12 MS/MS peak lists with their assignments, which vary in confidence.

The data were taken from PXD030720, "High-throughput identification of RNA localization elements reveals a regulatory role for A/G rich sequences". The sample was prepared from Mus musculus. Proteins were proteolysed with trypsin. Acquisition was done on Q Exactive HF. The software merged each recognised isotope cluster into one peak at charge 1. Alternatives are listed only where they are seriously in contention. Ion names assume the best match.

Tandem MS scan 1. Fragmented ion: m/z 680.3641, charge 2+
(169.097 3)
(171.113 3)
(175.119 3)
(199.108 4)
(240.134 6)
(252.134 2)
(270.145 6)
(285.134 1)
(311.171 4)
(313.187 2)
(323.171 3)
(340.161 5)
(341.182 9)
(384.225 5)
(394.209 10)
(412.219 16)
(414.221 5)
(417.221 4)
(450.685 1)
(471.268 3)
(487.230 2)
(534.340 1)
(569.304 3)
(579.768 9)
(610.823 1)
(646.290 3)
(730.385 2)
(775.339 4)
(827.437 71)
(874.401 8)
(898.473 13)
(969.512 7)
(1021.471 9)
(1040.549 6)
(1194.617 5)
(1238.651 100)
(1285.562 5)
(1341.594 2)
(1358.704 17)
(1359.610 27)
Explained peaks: -
Assignment: none found
Observed mass: 1358.714 Da

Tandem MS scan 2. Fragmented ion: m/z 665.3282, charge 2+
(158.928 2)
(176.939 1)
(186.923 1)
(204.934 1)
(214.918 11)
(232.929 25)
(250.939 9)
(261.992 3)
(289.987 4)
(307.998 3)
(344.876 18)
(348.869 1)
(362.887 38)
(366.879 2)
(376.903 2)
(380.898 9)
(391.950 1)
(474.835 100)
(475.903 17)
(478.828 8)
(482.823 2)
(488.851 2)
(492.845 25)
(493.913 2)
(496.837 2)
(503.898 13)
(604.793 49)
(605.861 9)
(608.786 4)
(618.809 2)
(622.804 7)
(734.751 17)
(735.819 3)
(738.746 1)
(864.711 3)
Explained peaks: -
Assignment: none found
Observed mass: 1328.642 Da

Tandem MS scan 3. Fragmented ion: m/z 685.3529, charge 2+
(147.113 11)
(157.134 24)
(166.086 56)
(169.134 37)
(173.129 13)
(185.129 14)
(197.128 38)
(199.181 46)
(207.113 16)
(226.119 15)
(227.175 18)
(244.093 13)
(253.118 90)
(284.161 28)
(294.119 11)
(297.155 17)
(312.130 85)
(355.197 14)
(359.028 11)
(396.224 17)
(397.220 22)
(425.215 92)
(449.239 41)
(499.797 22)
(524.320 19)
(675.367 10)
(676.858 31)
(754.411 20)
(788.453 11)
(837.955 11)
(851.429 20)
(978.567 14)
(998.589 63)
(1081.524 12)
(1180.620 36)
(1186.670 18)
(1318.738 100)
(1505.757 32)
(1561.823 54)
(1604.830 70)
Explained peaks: -
Assignment: unknown
Observed mass: 1368.691 Da

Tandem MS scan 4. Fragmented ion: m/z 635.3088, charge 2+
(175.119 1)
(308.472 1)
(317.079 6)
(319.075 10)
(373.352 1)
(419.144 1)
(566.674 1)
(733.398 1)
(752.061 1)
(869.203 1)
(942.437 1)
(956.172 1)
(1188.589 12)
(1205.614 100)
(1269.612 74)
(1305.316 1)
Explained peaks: -
Assignment: no confident match
Observed mass: 1268.603 Da

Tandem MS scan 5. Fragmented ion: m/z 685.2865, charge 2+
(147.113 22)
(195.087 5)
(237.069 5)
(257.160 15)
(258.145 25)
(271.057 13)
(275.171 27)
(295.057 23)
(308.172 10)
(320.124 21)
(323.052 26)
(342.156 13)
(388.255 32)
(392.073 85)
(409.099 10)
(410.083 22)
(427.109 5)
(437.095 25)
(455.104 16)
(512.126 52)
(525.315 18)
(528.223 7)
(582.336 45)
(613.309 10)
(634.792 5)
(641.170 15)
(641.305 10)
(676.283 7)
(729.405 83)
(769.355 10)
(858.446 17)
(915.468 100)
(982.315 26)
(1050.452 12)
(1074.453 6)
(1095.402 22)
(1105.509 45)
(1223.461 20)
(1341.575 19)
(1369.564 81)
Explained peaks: -
Assignment: no confident match
Observed mass: 1368.558 Da

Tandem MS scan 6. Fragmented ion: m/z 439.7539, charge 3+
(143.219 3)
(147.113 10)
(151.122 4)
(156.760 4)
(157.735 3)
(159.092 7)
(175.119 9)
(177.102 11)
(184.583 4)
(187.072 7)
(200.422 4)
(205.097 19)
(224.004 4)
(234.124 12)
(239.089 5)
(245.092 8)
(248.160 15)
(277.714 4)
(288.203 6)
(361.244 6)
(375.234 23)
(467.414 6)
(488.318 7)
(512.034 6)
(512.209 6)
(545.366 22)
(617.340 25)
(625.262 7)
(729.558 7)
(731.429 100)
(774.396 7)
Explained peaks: -
Assignment: unknown
Observed mass: 1316.240 Da

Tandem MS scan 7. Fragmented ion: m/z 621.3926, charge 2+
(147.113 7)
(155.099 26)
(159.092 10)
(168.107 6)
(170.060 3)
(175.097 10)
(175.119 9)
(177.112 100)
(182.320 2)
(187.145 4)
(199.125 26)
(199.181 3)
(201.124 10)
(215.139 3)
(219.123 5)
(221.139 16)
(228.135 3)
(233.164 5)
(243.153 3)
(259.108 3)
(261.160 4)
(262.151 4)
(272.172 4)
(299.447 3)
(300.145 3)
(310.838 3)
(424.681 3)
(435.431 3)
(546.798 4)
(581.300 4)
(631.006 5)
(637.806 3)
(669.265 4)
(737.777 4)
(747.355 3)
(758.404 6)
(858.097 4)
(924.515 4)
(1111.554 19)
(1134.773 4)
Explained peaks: -
Assignment: unidentified
Observed mass: 1240.771 Da

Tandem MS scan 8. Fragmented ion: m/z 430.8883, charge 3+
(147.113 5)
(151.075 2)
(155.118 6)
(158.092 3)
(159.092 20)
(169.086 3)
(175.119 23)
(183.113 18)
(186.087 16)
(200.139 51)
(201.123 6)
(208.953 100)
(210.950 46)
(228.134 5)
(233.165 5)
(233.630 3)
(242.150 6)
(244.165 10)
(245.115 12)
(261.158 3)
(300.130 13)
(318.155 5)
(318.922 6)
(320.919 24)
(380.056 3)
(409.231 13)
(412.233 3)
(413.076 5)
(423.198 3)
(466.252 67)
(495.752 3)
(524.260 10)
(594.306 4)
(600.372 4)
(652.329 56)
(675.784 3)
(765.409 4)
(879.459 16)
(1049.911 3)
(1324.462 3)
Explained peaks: -
Assignment: unassigned
Observed mass: 1289.643 Da

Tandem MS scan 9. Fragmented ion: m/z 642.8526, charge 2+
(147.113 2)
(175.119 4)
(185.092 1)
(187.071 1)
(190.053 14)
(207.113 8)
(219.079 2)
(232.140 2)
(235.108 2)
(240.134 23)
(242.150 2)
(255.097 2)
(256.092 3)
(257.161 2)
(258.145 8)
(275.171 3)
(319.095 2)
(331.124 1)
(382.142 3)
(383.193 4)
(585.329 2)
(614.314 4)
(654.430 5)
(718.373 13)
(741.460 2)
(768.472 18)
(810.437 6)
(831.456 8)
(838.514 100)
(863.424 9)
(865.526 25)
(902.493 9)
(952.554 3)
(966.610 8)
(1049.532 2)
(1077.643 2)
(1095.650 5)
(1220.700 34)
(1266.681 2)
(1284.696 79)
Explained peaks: -
Assignment: unassigned
Observed mass: 1283.691 Da

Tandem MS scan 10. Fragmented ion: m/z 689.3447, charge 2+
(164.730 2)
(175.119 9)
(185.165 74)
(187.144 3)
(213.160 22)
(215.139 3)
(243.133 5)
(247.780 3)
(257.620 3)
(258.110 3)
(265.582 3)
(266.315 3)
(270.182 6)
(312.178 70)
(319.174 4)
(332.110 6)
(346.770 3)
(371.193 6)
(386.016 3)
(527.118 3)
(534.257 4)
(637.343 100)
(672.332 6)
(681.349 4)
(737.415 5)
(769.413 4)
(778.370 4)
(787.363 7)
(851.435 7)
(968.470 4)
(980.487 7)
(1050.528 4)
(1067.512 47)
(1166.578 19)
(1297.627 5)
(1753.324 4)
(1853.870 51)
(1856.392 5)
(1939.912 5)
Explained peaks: -
Assignment: no reliable match
Observed mass: 1376.675 Da

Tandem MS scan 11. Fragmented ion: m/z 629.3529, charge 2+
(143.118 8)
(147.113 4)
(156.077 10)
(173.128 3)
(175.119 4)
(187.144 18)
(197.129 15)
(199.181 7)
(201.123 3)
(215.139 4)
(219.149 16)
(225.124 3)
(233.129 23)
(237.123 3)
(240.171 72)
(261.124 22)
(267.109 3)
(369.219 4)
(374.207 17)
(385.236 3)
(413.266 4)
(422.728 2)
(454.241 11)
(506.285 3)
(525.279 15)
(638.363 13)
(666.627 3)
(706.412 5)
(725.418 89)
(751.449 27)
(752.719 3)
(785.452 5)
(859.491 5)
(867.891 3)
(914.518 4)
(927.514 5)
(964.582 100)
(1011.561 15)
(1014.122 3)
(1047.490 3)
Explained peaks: -
Assignment: unassigned
Observed mass: 1256.691 Da

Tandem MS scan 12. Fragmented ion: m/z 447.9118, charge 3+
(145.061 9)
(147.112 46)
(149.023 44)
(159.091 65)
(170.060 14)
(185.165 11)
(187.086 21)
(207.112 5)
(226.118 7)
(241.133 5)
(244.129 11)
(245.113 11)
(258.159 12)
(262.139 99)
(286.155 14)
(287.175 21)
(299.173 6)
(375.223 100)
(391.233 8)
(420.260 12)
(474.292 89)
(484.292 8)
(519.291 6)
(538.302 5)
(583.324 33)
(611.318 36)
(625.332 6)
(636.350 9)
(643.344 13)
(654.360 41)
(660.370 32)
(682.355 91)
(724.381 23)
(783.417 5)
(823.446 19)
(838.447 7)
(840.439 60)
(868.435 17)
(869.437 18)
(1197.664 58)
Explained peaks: -
Assignment: no reliable match
Observed mass: 1340.714 Da